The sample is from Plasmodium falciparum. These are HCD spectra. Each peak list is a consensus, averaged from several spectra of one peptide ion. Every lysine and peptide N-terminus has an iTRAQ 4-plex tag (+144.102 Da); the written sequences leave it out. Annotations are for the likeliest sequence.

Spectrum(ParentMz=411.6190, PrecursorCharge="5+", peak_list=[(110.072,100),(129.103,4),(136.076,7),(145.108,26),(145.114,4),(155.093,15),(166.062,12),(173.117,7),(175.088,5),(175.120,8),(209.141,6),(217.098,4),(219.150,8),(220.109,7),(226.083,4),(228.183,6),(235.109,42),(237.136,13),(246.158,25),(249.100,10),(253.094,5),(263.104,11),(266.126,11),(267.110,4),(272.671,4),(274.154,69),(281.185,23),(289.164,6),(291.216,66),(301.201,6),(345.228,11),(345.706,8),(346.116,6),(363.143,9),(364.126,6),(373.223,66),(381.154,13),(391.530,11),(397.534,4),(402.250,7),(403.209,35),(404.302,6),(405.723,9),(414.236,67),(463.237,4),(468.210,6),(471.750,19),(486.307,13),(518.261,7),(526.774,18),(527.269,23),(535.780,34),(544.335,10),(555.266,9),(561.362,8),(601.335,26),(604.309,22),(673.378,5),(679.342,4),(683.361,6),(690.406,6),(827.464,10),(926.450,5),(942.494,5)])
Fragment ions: [(291.22, "y1+"), (561.36, "y3+"), (281.19, "y3++"), (690.41, "y4+"), (345.71, "y4++"), (827.46, "y5+"), (414.24, "y5++"), (942.49, "y6+"), (471.75, "y6++"), (535.78, "y7++"), (604.31, "y8++"), (403.21, "y8+++"), (274.15, "b1+"), (373.22, "b2+"), (486.31, "b3+"), (601.34, "b4+"), (544.34, "y3-NH3+"), (272.67, "y3-NH3++"), (673.38, "y4-NH3+"), (405.72, "y5-NH3++"), (463.24, "y6-NH3++"), (526.77, "y7-H2O++"), (527.27, "y7-NH3++"), (246.16, "a1+"), (345.23, "a2+"), (209.14, "internal-VH-CO"), (235.11, "internal-DF-CO"), (237.14, "internal-VH"), (249.10, "internal-HE-H2O"), (253.09, "internal-DH"), (263.10, "internal-DF"), (266.13, "internal-HQ"), (267.11, "internal-HE"), (381.15, "internal-HQD"), (110.07, "immonium H"), (145.11, "tag ion")]
Best match: EVLDFVHQDHENRK
ID confidence: 99%
Monoisotopic mass: 2053.0585 Da | Bonds covered: 11 of 13 | Stretches of unproven order: F5-V6, N12-R13